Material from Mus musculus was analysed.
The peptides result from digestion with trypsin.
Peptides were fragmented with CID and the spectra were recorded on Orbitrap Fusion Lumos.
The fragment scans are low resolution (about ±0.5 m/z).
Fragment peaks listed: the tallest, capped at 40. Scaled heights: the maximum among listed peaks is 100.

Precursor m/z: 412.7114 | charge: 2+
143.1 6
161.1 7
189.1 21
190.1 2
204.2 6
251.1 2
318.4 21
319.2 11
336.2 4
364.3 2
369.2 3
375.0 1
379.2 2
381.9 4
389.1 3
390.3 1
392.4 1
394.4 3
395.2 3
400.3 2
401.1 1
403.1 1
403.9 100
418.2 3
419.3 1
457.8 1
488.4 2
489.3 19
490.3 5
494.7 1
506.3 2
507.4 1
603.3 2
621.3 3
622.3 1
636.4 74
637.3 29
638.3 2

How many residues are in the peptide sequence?
Its length is 8 residues.

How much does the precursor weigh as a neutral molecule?
Take the m/z, subtract 1.00728, multiply what remains by 2, and you get 823.408 Da.

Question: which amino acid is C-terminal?
The residue is lysine (K).

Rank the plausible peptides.
STFAVDGK, probability 0.99

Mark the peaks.
mz,ion
204.2,y2
319.2,y3
418.2,y4
489.3,y5
636.4,y6
369.2,y7++
189.1,b2
336.2,b3
506.3,b5
621.3,b6
389.1,b4-H2O
161.1,a2
403.9,precursor-H2O++
419.3,y4 iso1
490.3,y5 iso1
622.3,b6 iso1
637.3,y6 iso1

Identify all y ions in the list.
y2, y3, y4, y5, y6 and y7.